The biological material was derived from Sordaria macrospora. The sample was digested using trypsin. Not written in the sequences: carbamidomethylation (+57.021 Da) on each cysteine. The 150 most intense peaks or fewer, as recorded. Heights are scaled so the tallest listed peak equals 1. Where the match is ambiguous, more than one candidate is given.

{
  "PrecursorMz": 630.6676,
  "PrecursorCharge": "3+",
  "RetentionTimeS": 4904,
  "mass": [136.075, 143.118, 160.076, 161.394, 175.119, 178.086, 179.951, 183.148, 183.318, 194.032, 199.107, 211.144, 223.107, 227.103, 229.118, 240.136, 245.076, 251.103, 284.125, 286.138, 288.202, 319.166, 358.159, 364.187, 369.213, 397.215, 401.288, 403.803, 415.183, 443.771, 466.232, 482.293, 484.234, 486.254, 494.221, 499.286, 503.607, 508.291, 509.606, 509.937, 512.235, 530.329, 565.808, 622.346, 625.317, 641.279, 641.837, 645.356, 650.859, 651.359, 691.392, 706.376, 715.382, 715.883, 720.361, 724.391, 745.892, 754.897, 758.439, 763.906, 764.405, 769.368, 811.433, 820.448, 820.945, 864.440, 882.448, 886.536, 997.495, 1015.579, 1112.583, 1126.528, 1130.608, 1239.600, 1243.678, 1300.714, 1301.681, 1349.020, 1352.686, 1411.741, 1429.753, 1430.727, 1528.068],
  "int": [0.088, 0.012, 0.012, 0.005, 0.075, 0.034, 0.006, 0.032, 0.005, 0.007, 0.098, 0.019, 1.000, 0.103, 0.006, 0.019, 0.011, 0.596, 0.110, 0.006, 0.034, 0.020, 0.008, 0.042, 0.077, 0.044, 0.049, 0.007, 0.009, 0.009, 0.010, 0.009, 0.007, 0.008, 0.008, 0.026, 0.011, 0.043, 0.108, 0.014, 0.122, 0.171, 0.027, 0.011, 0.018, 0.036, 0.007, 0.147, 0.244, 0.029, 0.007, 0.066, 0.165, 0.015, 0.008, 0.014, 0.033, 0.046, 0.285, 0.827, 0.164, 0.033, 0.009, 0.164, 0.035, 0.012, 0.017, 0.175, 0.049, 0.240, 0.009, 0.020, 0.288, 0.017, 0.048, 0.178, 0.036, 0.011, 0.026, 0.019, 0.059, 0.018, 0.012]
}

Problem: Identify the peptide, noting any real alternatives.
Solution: SYLPEGLDEKLDELLR [99%]

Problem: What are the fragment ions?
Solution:
Y immonium	136.075
y1	175.119
internal-LP-CO	183.148
internal-PE-CO	199.107
internal-LP	211.144
a2	223.107
internal-PE	227.103
internal-LD	229.118
internal-DE	245.076
b2	251.103
internal-PEG	284.125
internal-GLD	286.138
y2	288.202
internal-LDE	358.159
b3	364.187
y3	401.288
internal-EGLD	415.183
y7++	443.771
internal-LDEK	486.254
y8-H2O++	499.286
y8++	508.291
y13+++	509.606
y13+++ iso1	509.937
internal-PEGLD	512.235
y4	530.329
y9++	565.808
y10++	622.346
internal-PEGLDE	641.279
y5	645.356
y11++	650.859
y11++ iso1	651.359
y12-H2O++	706.376
y12++	715.382
y12++ iso1	715.883
y13-H2O++	754.897
y6	758.439
y13++	763.906
y13++ iso1	764.405
y14++	820.448
y14++ iso1	820.945
y7	886.536
y8	1015.579
y9-H2O	1112.583
y9	1130.608
y10	1243.678
y11	1300.714
y12-H2O	1411.741
y12	1429.753